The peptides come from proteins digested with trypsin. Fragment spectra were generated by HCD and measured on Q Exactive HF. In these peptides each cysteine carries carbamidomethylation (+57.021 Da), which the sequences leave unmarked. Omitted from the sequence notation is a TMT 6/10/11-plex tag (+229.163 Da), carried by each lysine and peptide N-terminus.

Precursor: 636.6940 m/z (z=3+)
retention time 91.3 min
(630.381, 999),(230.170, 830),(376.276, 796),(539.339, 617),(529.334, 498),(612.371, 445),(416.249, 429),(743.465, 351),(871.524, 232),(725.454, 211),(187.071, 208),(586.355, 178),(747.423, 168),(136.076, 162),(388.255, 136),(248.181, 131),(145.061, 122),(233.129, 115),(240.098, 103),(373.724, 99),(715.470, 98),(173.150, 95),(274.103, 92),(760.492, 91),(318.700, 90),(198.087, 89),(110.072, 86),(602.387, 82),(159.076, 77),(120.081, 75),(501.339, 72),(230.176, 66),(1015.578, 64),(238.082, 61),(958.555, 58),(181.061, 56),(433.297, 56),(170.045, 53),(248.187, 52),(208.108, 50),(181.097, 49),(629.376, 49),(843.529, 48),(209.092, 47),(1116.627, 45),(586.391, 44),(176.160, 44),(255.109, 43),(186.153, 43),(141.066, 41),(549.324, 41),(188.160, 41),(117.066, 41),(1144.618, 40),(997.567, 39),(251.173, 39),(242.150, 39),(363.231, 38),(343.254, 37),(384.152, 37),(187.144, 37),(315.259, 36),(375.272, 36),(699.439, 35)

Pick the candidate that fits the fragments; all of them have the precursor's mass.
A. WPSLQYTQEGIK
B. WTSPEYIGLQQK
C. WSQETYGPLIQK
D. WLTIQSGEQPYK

WLTIQSGEQPYK, listed as D. The b and y ion matches total 2 for A, 2 for B, 2 for C and 11 for D.

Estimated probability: 0.99
Ion assignments: y1+ at 376.28 | y2+ at 539.34 | y3++ at 318.70 | b1+ at 416.25 | b2+ at 529.33 | b3+ at 630.38 | b4+ at 743.47 | b5+ at 871.52 | b6+ at 958.56 | b7+ at 1015.58 | b8+ at 1144.62 | y4-NH3+ at 747.42 | b3-H2O+ at 612.37 | b4-H2O+ at 725.45 | b7-H2O+ at 997.57 | a1+ at 388.26 | a2+ at 501.34 | a3+ at 602.39 | a4+ at 715.47 | a5+ at 843.53 | a8+ at 1116.63 | int. SG-CO at 117.07 | int. SG at 145.06 | int. GE-CO at 159.08 | int. GE at 187.07 | int. IQ at 242.15 | int. SGE at 274.10 | immonium Y at 136.08 | cleaved tag at 230.17